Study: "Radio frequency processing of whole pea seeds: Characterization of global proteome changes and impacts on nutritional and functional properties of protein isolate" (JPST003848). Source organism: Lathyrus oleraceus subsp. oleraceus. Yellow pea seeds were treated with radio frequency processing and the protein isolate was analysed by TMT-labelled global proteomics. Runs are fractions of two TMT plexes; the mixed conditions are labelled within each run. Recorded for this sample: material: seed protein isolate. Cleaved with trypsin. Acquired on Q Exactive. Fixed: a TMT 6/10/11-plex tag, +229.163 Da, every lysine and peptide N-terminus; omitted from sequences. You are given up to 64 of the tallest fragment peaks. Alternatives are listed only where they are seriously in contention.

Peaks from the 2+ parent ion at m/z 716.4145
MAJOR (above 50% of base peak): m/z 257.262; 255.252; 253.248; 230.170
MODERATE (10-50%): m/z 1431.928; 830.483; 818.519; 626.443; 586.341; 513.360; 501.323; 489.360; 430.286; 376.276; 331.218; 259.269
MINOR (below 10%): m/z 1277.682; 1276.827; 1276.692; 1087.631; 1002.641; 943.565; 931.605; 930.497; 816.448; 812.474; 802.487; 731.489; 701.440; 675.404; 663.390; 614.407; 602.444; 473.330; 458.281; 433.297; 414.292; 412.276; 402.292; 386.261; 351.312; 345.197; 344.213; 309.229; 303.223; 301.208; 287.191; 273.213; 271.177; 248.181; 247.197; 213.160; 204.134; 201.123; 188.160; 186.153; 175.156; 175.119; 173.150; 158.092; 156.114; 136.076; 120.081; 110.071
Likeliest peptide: DLQMVNLTLR
ID confidence: highly likely, 90%
Mods: only the fixed ones; Theoretical neutral mass: 1430.8118 Da; Error: +1.8 ppm; Explained intensity: 18%; Observed mass: 1430.814 Da; Order taken from the database: M4-V5, L7-L9
Fragment assignments: y1-NH3 (158.09), y1 (175.12), tag ion (230.17), y2-NH3 (271.18), b1 (345.20), a2 (430.29), b2 (458.28), b3 (586.34), b5 (816.45), b6 (930.50), y9 (1087.63)
Looks chimeric with: TVAISEILK (2+, m/z 716.47): y1 (376.28), y2 (489.36), b3 (501.32), y3 (602.44), b4 (614.41), b5 (701.44), y4 (731.49), y5 (818.52), b6 (830.48), y6 (931.61), b7 (943.57), y7 (1002.64)